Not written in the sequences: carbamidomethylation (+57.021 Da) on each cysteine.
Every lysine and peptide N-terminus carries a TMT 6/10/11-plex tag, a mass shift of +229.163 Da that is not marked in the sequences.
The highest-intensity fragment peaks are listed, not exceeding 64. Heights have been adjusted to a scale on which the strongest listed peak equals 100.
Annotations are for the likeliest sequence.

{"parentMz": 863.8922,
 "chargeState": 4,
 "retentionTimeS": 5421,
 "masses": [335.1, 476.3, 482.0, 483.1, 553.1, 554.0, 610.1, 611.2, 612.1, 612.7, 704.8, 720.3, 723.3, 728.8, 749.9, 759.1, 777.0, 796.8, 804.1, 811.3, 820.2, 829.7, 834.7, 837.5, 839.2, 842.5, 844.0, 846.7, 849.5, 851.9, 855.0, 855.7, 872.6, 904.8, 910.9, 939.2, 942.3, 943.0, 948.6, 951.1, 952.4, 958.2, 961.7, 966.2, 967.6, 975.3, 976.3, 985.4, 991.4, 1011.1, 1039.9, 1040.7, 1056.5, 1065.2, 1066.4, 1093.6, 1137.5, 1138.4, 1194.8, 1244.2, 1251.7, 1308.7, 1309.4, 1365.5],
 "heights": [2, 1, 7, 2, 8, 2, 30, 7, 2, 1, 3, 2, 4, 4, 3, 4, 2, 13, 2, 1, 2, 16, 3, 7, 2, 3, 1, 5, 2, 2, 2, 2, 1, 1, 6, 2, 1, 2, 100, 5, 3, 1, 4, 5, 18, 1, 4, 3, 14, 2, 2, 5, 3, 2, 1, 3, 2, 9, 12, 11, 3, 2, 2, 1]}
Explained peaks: {"b22+++": 948.6, "y5": 610.1, "b15-H2O++ or b15-NH3++": 967.6, "b18++": 1194.8, "b19++": 1244.2, "b17++": 1138.4, "y4": 553.1, "y5 M+1": 611.2, "y3": 482.0, "y8": 966.2, "y6": 723.3, "b15++": 976.3, "b16++": 1056.5, "y2": 335.1, "y4 M+1": 554.0, "y7-NH3": 820.2, "y3 M+1": 483.1}
Best match: SVCDLFPSYCHNGGQCYLVENIGAFCR, 0.99
Calculated monoisotopic mass: 3451.5409 Da; Matched intensity: 60%; Backbone bonds with an ion: 10 of 26; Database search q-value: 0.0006; Taxon: Mus musculus; Precursor neutral mass: 3451.540 Da; Order not fixed by the main ion series: S1-Q15, E20-N21, C26-R27

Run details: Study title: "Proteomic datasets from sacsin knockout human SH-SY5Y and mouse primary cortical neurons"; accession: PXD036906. Species sampled: Mus musculus. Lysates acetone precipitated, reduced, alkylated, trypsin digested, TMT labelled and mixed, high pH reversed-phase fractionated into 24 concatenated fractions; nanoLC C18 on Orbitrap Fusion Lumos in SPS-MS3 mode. Digest: trypsin. Fragmentation technique: CID. MS2 resolution: low (0.5 m/z tolerance).